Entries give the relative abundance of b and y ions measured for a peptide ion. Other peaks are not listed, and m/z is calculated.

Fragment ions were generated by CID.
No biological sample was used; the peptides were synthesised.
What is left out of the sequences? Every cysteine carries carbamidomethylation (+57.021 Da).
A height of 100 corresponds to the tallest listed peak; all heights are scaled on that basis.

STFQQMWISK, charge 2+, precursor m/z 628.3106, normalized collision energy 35
189.087 1.4 [b2]
234.145 15.4 [y2]
332.678 0.9 [y5++]
336.155 1.8 [b3]
347.229 17.7 [y3]
460.737 4.5 [y7++]
464.214 38.2 [b4]
533.308 100.0 [y4]
534.271 85.3 [y8++]
584.795 14.5 [y9++]
592.273 16.8 [b5]
664.349 24.4 [y5]
723.313 11.7 [b6]
792.407 29.2 [y6]
909.392 12.0 [b7]
920.466 20.3 [y7]
1022.476 15.6 [b8]
1067.534 11.7 [y8]
1109.508 9.0 [b9]
1168.582 0.2 [y9]

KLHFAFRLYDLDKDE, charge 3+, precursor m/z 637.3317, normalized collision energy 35
190.126 0.1 [b3++]
196.095 0.1 [y3++]
242.186 5.9 [b2]
263.087 7.0 [y2]
299.179 0.7 [b5++]
372.713 1.0 [b6++]
379.245 4.4 [b3]
391.182 8.1 [y3]
449.195 0.5 [y7++]
450.764 6.5 [b7++]
506.209 7.7 [y4]
526.314 12.8 [b4]
583.788 3.1 [y9++]
588.837 84.7 [b9++]
597.351 3.1 [b5]
619.293 31.2 [y5]
646.351 17.6 [b10++]
657.322 6.7 [y10++]
692.841 26.7 [y11++]
702.893 12.5 [b11++]
734.320 5.3 [y6]
744.419 1.5 [b6]
760.406 47.0 [b12++]
766.375 66.5 [y12++]
824.454 39.0 [b13++]
834.904 100.0 [y13++]
881.967 23.0 [b14++]
891.446 59.4 [y14++]
897.384 3.4 [y7]
900.520 1.5 [b7]
1010.468 2.1 [y8]
1013.604 3.1 [b8]
1166.569 0.6 [y9]
1176.668 2.4 [b9]
1291.695 0.6 [b10]
1313.637 0.4 [y10]
1384.674 2.0 [y11]
1404.779 0.4 [b11]
1519.806 0.3 [b12]
1531.743 0.9 [y12]

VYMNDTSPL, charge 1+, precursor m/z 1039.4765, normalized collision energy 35
316.187 0.4 [y3]
394.180 1.7 [b3]
417.234 2.6 [y4]
508.222 4.7 [b4]
532.261 3.1 [y5]
623.249 13.6 [b5]
646.304 9.6 [y6]
724.297 22.8 [b6]
777.345 14.4 [y7]
811.329 100.0 [b7]
908.382 4.9 [b8]
940.408 0.4 [y8]

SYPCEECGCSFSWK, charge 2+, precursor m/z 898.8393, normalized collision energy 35
333.192 0.5 [y2]
348.155 0.1 [b3]
420.224 1.0 [y3]
436.192 0.1 [y7++]
508.186 0.3 [b4]
516.207 0.8 [y8++]
567.293 0.4 [y4]
637.229 0.6 [b5]
645.250 0.1 [y10++]
654.325 1.8 [y5]
725.265 0.4 [y11++]
766.271 0.8 [b6]
773.792 100.0 [y12++]
814.355 0.5 [y6]
855.323 0.7 [y13++]
871.377 2.0 [y7]
926.302 0.5 [b7]
983.323 0.4 [b8]
1031.407 2.9 [y8]
1143.354 0.9 [b9]
1160.450 2.0 [y9]
1230.386 0.3 [b10]
1289.493 1.8 [y10]
1377.454 1.2 [b11]
1449.523 0.6 [y11]
1464.486 0.6 [b12]
1546.576 2.2 [y12]
1650.566 1.2 [b13]

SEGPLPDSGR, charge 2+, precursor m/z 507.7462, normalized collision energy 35
175.119 0.7 [y1]
217.082 14.8 [b2]
232.140 0.8 [y2]
266.130 2.2 [y5++]
274.103 6.3 [b3]
319.172 7.4 [y3]
322.672 2.2 [y6++]
371.156 17.6 [b4]
371.198 17.6 [y7++]
399.709 97.3 [y8++]
434.199 3.1 [y4]
464.230 2.3 [y9++]
484.240 28.9 [b5]
531.252 100.0 [y5]
581.293 1.1 [b6]
644.336 5.1 [y6]
696.320 3.5 [b7]
741.389 16.2 [y7]
783.352 0.5 [b8]
798.410 50.8 [y8]
840.373 0.4 [b9]
927.453 0.1 [y9]